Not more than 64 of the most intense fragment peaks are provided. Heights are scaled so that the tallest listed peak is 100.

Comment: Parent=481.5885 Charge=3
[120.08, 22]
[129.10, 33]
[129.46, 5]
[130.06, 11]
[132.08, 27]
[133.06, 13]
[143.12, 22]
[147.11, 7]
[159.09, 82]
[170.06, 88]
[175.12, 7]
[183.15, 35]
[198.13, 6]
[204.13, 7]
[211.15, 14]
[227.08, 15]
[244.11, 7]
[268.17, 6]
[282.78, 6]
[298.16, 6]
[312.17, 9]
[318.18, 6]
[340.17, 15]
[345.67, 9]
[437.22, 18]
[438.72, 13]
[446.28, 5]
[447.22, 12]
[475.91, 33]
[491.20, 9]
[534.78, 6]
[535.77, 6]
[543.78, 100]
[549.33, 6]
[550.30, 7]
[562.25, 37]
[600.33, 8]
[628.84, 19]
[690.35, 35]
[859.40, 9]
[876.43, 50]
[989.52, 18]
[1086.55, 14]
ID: WGLPIWKDENGK
Reliability: secure, 99%
Other contenders: n/a
Modifications: none | Molecular formula: C68H99N17O18 | Calculated monoisotopic mass: 1441.7354 Da | Error: +5.7 ppm | Observed mass: 1441.744 Da
What each peak is:
147.11 → y1
204.13 → y2
318.18 → y3
447.22 → y4
562.25 → y5
690.35 → y6
345.67 → y6^2
876.43 → y7
438.72 → y7^2
989.52 → y8
1086.55 → y9
543.78 → y9^2
600.33 → y10^2
628.84 → y11^2
244.11 → b2
129.10 → y1-H2O
859.40 → y7-NH3
534.78 → y9-H2O^2
475.91 → prec-NH3^3
183.15 → internal-LP-CO
211.15 → internal-LP
268.17 → internal-GLP
159.09 → immonium W

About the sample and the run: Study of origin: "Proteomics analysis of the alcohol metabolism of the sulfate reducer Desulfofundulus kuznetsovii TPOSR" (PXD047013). The sample derives from Desulfofundulus sp. TPOSR. Recorded for this sample: strain: TPOSR (DSM 110707); genome: GCF_011393055.1; material: cells; treatment: lactate (20 mM) as electron donor; time: mid-exponential phase. Cleavage enzyme: trypsin. Fragmentation: HCD; instrument: Orbitrap Exploris 480.